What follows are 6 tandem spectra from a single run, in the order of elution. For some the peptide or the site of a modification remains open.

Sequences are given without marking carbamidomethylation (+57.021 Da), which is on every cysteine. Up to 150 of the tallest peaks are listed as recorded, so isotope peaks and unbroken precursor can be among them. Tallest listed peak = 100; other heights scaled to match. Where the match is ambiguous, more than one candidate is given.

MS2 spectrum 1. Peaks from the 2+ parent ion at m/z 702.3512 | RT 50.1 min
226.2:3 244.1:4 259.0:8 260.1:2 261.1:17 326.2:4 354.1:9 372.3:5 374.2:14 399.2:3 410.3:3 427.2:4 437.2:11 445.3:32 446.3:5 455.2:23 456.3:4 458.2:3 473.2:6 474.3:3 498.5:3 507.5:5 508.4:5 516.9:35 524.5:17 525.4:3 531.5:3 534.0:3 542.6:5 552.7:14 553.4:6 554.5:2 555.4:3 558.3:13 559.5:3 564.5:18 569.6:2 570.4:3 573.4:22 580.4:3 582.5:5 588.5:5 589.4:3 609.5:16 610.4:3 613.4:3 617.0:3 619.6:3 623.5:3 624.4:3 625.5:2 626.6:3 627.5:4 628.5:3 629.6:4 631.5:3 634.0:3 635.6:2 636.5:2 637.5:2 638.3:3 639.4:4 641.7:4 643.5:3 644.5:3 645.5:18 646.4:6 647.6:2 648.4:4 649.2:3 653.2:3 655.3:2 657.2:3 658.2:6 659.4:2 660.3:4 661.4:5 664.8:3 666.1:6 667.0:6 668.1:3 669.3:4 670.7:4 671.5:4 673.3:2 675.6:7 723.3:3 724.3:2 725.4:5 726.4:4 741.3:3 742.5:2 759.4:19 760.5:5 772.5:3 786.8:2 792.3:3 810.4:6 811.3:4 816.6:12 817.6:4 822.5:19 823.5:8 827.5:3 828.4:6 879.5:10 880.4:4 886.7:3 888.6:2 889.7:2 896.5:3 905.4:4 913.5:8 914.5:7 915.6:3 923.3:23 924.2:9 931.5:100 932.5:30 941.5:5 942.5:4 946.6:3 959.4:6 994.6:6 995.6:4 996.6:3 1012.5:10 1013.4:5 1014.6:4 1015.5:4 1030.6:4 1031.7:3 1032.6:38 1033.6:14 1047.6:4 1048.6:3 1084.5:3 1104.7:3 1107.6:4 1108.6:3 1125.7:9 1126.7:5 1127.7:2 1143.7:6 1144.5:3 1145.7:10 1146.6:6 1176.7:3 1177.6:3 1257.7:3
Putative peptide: EELTN[Deamidated]GNSLAINK
Assignment confidence: 0.80
Next best: EELTNGN[Deamidated]SLAINK 0.15
The site of the modification is ambiguous.
From protein: PDxFFG protein (mhp165, Q601N7)
Fragment matches, assuming the first:
| m/z | ion |
|---|---|
| 244.1 | y2-17 |
| 259.0 | b2 |
| 261.1 | y2 |
| 354.1 | b3-18 |
| 372.3 | b3 |
| 374.2 | y3 |
| 427.2 | y4-18 |
| 445.3 | y4 |
| 446.3 | y4 M+1 |
| 455.2 | b4-18 |
| 456.3 | b4-18 M+1 |
| 516.9 | y10^2 |
| 558.3 | y5 |
| 559.5 | y5 M+1 |
| 564.5 | y11-18^2 |
| 573.4 | y11^2 |
| 627.5 | y6-18 |
| 645.5 | y6 |
| 646.4 | y6 M+1 |
| 759.4 | y7 or b7 |
| 816.6 | y8 |
| 817.6 | y8 M+1 |
| 913.5 | y9-18 |
| 931.5 | y9 |
| 932.5 | y9 M+1 |
| 941.5 | b9-18 |
| 959.4 | b9 |
| 1012.5 | b10-18 |
| 1030.6 | b10 |
| 1031.7 | b10 M+1 |
| 1032.6 | y10 |
| 1033.6 | y10 M+1 |
| 1143.7 | b11 |
| 1144.5 | b11 M+1 |
| 1145.7 | y11 |
| 1146.6 | y11 M+1 |

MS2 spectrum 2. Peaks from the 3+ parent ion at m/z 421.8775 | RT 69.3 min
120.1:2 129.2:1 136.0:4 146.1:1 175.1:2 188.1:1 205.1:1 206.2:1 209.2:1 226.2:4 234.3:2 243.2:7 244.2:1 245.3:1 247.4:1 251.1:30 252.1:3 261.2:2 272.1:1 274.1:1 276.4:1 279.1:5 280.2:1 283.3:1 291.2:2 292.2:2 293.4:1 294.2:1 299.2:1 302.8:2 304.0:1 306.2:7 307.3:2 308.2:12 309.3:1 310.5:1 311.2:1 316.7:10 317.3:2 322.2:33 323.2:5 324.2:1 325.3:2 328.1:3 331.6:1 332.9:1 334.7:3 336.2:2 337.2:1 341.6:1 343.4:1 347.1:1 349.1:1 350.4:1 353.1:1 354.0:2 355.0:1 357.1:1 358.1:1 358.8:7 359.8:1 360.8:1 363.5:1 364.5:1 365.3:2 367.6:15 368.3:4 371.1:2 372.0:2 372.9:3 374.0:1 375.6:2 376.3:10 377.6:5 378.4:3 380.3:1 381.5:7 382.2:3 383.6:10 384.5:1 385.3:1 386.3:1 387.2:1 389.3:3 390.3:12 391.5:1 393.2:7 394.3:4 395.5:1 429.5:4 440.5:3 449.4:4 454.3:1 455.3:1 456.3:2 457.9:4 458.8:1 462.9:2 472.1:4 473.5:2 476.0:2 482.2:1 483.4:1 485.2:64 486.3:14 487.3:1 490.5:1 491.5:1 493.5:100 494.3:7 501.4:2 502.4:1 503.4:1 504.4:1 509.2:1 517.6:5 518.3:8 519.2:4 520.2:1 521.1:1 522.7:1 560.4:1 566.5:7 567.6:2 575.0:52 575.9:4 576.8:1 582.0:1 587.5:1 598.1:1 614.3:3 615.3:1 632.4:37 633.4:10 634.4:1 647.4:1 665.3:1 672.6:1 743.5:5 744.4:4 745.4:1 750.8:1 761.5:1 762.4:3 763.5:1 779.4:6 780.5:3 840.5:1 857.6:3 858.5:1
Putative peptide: N[Deamidated]YKPQFYFR
Assignment confidence: 0.95
Next best: nothing close
Formula: C62H82N14O15 | From protein: Elongation factor Tu (tuf, Q600B6)
Fragment matches:
| m/z | ion |
|---|---|
| 175.1 | y1 |
| 251.1 | a2 |
| 279.1 | b2 |
| 316.7 | y4^2 or b5^2 |
| 322.2 | y2 |
| 383.6 | y8^3 |
| 389.3 | b3-18 |
| 390.3 | b6^2 |
| 485.2 | y3 |
| 486.3 | y3 M+1 |
| 493.5 | y7^2 |
| 575.0 | y8^2 |
| 632.4 | y4 or b5 |
| 779.4 | b6 |
| 780.5 | b6 M+1 |
| 857.6 | y6 |
| 858.5 | y6 M+1 |

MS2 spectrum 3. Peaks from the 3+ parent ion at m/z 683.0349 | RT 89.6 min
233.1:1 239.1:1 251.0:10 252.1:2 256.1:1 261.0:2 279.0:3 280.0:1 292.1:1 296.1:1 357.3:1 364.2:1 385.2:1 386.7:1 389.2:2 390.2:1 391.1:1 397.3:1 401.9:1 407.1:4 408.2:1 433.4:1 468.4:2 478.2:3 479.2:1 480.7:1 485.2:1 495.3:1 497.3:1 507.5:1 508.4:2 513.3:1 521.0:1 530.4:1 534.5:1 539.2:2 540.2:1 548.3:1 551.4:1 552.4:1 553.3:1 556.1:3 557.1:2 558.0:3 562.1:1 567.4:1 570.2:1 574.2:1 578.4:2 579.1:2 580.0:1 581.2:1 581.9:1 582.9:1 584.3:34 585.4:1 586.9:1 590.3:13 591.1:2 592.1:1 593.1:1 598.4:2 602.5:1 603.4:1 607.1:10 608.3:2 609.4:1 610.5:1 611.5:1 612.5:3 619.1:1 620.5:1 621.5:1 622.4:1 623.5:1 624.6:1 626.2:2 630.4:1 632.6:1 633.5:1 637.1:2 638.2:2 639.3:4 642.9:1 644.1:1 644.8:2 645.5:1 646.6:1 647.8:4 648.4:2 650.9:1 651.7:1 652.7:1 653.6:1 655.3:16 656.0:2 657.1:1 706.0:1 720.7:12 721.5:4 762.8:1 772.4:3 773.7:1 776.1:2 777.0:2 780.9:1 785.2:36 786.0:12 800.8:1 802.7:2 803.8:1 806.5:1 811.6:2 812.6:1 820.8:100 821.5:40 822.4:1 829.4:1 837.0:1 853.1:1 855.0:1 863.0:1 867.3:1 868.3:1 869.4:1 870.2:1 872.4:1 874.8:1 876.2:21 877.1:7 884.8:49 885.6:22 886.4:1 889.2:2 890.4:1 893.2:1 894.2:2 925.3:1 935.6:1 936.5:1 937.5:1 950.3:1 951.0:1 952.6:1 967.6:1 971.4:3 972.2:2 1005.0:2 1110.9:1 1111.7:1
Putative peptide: DYQAENIVVLEGLEAVRK as its M+1 isotope
Assignment confidence: 0.90
Next best: nothing close
Formula: C90H148N24O30 | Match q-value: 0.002 | From protein: DNA topoisomerase (ATP-hydrolyzing) (gyrB, Q601D2)
Fragment matches:
| m/z | ion |
|---|---|
| 251.0 | a2 |
| 279.0 | b2 |
| 389.2 | b3-18 |
| 407.1 | b3 |
| 408.2 | b3 M+1 |
| 478.2 | b4 |
| 479.2 | b4 M+1 |
| 584.3 | y5-18 or y16-18^3 |
| 590.3 | y16^3 or b5-17 |
| 607.1 | b5 |
| 608.3 | b5 M+1 |
| 655.3 | y12-17^2 |
| 720.7 | y13^2 |
| 772.4 | y7 |
| 785.2 | y14^2 |
| 820.8 | y15^2 |
| 884.8 | y16^2 |

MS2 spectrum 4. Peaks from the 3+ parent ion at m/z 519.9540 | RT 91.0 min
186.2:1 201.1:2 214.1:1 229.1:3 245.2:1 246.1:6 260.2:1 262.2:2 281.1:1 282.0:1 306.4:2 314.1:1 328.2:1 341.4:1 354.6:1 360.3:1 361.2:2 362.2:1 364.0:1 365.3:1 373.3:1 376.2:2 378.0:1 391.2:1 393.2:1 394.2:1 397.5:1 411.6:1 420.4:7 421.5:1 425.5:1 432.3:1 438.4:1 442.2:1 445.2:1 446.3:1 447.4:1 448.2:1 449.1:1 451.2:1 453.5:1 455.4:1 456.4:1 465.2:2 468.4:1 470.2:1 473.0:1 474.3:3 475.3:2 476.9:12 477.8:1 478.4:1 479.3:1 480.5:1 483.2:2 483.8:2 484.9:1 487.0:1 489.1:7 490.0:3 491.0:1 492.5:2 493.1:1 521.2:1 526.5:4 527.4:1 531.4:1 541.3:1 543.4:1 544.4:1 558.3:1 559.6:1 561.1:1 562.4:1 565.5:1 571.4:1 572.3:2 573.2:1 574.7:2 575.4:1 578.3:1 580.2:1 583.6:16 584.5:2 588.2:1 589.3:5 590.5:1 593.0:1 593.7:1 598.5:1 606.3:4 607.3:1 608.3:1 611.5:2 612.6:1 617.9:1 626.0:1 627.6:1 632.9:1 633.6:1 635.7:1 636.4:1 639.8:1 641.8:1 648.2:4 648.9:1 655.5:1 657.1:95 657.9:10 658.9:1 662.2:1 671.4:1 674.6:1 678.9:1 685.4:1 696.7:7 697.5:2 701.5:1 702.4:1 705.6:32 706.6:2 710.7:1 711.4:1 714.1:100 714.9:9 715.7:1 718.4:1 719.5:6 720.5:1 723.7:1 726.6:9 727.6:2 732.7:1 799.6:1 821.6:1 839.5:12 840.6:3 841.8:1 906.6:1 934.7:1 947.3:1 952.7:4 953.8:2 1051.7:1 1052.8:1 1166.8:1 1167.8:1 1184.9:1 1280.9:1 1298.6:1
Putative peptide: MNFNVIIDHTLLK
Assignment confidence: 0.99
Next best: nothing close
Formula: C71H116N18O19S | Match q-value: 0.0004 | From protein: Deoxyribose-phosphate aldolase (deoC, Q600B2)
Fragment matches:
| m/z | ion |
|---|---|
| 229.1 | b2-17 |
| 246.1 | b2 |
| 306.4 | y5^2 |
| 420.4 | y7^2 |
| 474.3 | y4 |
| 476.9 | y8^2 |
| 526.5 | y9^2 |
| 583.6 | y10^2 |
| 589.3 | b5-17 |
| 590.5 | b5-17 M+1 |
| 606.3 | b5 |
| 607.3 | b5 M+1 |
| 657.1 | y11^2 |
| 714.1 | y12^2 |
| 719.5 | b6 |
| 720.5 | b6 M+1 |
| 726.6 | y6 |
| 727.6 | y6 M+1 |
| 839.5 | y7 |
| 840.6 | y7 M+1 |
| 952.7 | y8 |
| 953.8 | y8 M+1 |

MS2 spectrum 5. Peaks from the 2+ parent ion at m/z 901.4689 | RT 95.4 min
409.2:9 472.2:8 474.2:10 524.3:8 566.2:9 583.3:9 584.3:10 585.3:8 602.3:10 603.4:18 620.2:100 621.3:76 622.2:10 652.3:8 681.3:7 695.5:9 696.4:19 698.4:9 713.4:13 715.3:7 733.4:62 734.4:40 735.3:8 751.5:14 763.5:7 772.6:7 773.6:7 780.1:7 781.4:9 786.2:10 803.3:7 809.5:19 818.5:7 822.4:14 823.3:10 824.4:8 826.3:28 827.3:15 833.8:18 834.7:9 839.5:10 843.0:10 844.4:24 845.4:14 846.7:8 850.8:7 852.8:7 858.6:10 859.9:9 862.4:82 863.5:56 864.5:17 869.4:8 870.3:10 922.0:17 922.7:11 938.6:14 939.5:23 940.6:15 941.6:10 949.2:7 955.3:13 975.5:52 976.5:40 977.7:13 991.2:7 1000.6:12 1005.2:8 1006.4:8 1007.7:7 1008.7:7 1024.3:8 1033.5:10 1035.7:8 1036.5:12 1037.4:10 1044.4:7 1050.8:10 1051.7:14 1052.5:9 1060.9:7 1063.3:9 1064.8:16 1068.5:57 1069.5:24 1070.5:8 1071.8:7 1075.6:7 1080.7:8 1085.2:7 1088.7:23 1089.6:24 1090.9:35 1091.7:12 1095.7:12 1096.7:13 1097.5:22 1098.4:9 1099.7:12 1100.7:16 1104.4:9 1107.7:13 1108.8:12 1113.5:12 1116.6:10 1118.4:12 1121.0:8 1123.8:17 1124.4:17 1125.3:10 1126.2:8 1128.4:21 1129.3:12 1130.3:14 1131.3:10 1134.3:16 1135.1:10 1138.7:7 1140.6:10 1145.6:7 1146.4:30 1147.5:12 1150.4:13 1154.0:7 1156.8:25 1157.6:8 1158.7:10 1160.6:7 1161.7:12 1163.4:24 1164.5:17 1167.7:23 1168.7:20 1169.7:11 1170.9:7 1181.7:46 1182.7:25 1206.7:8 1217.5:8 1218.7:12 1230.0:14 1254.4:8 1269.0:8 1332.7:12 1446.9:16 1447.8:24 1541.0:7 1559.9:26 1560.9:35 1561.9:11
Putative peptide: IQINDELIELPNFDK as its M+1 isotope
Assignment confidence: 0.70
Next best: IQINDELIELPN[Deamidated]FDK 0.20
A deamidated peptide is hard to tell from a heavier isotope of the unmodified one.
Fragment matches, assuming the first:
| m/z | ion |
|---|---|
| 409.2 | y3 |
| 584.3 | b5 |
| 602.3 | y5-18 |
| 620.2 | y5 |
| 696.4 | b6-17 |
| 713.4 | b6 |
| 733.4 | y6 |
| 862.4 | y7 |
| 863.5 | y7 M+1 |
| 939.5 | b8 |
| 940.6 | b8 M+1 |
| 975.5 | y8 |
| 976.5 | y8 M+1 |
| 1068.5 | b9 |
| 1069.5 | b9 M+1 |
| 1088.7 | y9 |
| 1181.7 | b10 |
| 1182.7 | b10 M+1 |
| 1332.7 | y11 |
| 1446.9 | y12 |
| 1559.9 | y13 |

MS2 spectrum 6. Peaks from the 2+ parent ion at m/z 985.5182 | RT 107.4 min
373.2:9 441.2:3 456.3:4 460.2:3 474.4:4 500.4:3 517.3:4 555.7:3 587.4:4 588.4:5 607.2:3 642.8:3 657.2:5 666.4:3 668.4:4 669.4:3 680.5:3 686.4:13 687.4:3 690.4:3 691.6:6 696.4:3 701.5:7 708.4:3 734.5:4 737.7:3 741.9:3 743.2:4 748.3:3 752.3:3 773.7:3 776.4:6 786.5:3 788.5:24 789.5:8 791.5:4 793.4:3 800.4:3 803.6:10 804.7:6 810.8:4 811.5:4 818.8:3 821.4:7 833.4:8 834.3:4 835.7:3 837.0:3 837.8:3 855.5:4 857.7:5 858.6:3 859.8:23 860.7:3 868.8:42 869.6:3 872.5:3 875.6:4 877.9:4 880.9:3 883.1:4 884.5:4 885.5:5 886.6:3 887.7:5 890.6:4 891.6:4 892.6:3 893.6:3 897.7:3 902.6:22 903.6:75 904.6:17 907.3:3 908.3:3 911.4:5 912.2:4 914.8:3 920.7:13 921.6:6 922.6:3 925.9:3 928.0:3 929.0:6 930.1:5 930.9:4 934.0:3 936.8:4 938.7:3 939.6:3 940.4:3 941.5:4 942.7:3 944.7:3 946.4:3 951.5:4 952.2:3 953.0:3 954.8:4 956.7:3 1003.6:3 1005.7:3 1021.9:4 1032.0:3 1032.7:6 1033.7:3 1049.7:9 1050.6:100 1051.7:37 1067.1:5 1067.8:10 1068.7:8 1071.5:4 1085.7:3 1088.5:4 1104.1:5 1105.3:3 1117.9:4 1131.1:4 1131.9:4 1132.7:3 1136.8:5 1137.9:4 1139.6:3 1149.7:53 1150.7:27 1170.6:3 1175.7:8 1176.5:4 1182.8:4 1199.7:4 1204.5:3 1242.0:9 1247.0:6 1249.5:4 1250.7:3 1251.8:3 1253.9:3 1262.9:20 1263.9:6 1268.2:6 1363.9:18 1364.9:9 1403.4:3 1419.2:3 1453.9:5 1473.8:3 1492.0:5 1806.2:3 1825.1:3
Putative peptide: FSPFQTLVFN[Deamidated]SLAQEIK
Assignment confidence: 0.98
Next best: nothing close
Formula: C93H140N20O27 | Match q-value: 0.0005 | From protein: Uncharacterized protein (mhp313, Q600Z0)
Fragment matches:
| m/z | ion |
|---|---|
| 517.3 | y4 |
| 588.4 | y5 |
| 680.5 | a6 |
| 690.4 | b6-18 |
| 701.5 | y6 |
| 708.4 | b6 |
| 788.5 | y7 |
| 789.5 | y7 M+1 |
| 803.6 | b7-18 |
| 821.4 | b7 |
| 859.8 | y15-18^2 |
| 868.8 | y15^2 |
| 902.6 | b8-18 |
| 903.6 | y8 |
| 904.6 | y8 M+1 |
| 920.7 | b8 |
| 921.6 | b8 M+1 |
| 1032.7 | y9-18 |
| 1049.7 | b9-18 |
| 1050.6 | y9 |
| 1051.7 | y9 M+1 |
| 1067.8 | b9 |
| 1068.7 | b9 M+1 |
| 1149.7 | y10 |
| 1150.7 | y10 M+1 |
| 1182.8 | b10 |
| 1262.9 | y11 |
| 1263.9 | y11 M+1 |
| 1363.9 | y12 |
| 1453.9 | b13 |
| 1492.0 | y13 |

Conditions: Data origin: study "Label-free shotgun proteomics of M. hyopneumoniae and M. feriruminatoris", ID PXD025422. Species in the dataset: Mesomycoplasma hyopneumoniae 232 and Mycoplasma feriruminatoris. Enzyme used for proteolysis: trypsin. MS/MS on LTQ Orbitrap Velos, fragmentation by CID. Fragments were measured at unit resolution, so match them within 0.5 m/z.